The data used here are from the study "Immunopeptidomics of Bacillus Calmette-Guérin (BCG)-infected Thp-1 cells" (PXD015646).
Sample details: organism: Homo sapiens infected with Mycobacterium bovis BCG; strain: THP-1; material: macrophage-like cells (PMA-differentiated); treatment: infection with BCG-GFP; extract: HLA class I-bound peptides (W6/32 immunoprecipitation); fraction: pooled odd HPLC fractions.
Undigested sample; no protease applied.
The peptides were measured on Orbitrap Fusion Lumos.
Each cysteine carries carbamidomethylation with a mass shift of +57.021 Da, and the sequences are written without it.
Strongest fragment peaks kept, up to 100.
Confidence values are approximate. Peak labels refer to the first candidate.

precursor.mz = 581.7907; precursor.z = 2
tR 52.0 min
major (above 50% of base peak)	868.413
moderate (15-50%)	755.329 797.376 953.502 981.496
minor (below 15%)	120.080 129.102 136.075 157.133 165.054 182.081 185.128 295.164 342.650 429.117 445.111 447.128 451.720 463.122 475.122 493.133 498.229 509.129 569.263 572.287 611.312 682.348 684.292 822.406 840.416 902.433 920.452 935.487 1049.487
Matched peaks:
y1 +Y 182.081
y2 +L 295.164
y9 1049.487
b5 611.312
b6 +A 682.348
b7 +D 797.376
b8 +A 868.413
b9 +L 981.496
a8 840.416
a9 953.502
internal-AL-CO 157.133
internal-AL 185.128
internal-PRDE 498.229
internal-PRDEA 569.263
internal-PRDEAD 684.292
imm Y 136.075
Top candidate: LPRDEADALY
Confidence in the match: confident, 99%
Modifications: none
Formula: C51H79N13O18
Error: +0.2 ppm
Share of listed intensity explained: 82%
Cleavages seen: 6 of 9
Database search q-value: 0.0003
Source protein: Apolipoprotein L3 (APOL3, O95236)
Location: 115-124
Neutral mass: 1161.567 Da
Order taken from the database: P2-E5